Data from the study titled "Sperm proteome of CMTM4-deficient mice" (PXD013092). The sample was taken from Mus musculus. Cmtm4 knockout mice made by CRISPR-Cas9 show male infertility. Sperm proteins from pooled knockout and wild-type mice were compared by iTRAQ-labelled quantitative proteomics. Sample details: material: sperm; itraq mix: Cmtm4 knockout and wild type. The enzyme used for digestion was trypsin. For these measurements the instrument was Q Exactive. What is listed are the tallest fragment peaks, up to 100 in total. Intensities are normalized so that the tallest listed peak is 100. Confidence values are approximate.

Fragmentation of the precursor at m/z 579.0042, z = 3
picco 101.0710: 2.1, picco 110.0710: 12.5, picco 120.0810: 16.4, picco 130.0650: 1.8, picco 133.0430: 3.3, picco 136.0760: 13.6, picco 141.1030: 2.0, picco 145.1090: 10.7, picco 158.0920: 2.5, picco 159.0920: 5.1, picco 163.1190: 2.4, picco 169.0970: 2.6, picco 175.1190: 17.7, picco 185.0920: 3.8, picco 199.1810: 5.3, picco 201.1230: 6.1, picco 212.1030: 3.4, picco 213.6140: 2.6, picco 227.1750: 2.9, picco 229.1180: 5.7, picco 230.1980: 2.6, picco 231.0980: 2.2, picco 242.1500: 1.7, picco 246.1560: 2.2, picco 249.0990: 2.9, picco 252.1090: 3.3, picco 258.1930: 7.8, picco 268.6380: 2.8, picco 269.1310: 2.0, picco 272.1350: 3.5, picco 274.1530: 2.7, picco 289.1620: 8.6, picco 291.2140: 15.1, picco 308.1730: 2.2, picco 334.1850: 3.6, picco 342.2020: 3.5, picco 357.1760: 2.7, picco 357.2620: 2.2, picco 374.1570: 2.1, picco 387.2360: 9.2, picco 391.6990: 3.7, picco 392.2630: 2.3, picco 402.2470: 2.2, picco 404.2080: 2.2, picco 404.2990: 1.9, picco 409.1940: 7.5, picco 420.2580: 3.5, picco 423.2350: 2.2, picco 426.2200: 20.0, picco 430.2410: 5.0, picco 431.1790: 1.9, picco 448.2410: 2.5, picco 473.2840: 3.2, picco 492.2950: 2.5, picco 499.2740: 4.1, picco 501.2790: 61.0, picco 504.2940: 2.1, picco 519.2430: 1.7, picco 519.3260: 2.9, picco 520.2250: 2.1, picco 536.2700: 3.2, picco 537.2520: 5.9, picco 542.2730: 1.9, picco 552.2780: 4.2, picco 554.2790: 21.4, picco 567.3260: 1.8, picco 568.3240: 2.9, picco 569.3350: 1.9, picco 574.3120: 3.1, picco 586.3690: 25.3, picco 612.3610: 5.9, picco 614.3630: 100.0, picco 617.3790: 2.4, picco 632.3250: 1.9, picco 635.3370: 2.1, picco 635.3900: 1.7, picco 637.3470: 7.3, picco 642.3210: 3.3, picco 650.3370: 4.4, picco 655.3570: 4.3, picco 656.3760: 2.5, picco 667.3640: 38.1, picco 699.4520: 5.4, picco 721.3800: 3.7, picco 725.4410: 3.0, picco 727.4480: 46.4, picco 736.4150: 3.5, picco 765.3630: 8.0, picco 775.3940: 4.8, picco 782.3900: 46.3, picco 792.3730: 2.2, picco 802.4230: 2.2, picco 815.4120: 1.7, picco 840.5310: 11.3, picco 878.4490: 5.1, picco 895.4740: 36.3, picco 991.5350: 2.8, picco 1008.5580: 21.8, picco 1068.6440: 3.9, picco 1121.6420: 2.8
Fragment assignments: {"y1 +R": 175.12, "y2 +N": 289.16, "y3 +H": 426.22, "y3^2": 213.61, "y4 +Q": 554.28, "y5 +L": 667.36, "y5^2": 334.19, "y6 +D": 782.39, "y6^2": 391.70, "y7 +L": 895.47, "y7^2": 448.24, "y8 +L": 1008.56, "y9 +L": 1121.64, "b1 +(itraq4)-L": 258.19, "b2 +E": 387.24, "b3 +N": 501.28, "b4 +L": 614.36, "b5 +L": 727.45, "b6 +L": 840.53, "b8 +LD": 1068.64, "y1-NH3": 158.09, "y2-NH3": 272.14, "y3-NH3": 409.19, "y4-H2O": 536.27, "y4-NH3": 537.25, "y4-NH3^2": 269.13, "y5-NH3": 650.34, "y6-NH3": 765.36, "y7-NH3": 878.45, "y8-NH3": 991.54, "a1": 230.20, "a3": 473.28, "a4": 586.37, "a5": 699.45, "LL-CO internal": 199.18, "LD-CO internal": 201.12, "LL internal": 227.18, "LD internal": 229.12, "LQ internal": 242.15, "HN internal": 252.11, "LLD internal": 342.20, "ENL internal": 357.18, "immonium Q": 101.07, "immonium H": 110.07, "cleaved tag": 145.11}
Peptide: (itraq4)-LENLLLLDLQHNR
Estimated probability: 0.99
Also possible: none
Calculated mass: 1733.9910 Da | Intensity explained: 76% | Protein: Prolargin (Prelp, Q9JK53) | Observed mass: 1733.991 Da